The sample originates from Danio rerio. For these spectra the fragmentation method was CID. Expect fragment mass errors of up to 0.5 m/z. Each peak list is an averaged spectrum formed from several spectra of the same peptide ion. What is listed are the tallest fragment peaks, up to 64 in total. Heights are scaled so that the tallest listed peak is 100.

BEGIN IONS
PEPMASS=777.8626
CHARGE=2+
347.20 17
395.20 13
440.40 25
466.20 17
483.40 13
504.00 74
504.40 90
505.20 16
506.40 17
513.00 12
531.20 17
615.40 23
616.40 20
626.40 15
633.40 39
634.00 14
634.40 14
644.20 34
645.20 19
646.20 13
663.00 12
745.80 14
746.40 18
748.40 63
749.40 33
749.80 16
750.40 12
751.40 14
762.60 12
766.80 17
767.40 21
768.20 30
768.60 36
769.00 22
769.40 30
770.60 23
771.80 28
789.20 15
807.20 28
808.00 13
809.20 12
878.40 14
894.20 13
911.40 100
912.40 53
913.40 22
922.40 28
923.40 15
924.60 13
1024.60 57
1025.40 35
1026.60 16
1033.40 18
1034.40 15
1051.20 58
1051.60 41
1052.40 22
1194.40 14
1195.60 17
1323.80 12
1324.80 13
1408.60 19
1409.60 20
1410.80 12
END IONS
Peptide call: AC(cam)EGLLYDEPLM(ox)K
Confidence in the match: confident
Modifications: carbamidomethylation on C2 and oxidation on M12
Elemental formula: C67H107N15O23S2
Calculated monoisotopic mass: 1553.7106 Da
Intensity explained: 54%
Bonds covered: 8 of 12
Order not fixed by the main ion series: A1-C2, G4-L5, P10-M12
Ions assigned:
911.40 → y7
504.40 → y4
748.40 → y6
1051.20 → b9
1024.60 → y8
912.40 → y7 iso1
633.40 → y5
768.60 → p-18^2+
1025.40 → y8 iso1
644.20 → b6
749.40 → y6 iso1
922.40 → b8
807.20 → b7
615.40 → y5-18
1409.60 → b12 iso1
1408.60 → b12
645.20 → b6 iso1
1033.40 → b9-18
531.20 → b5
505.20 → y4 iso1
923.40 → b8 iso1
626.40 → b6-18
1194.40 → y10
1324.80 → y11 iso1
513.00 → y8^2+ or b5-18
1323.80 → y11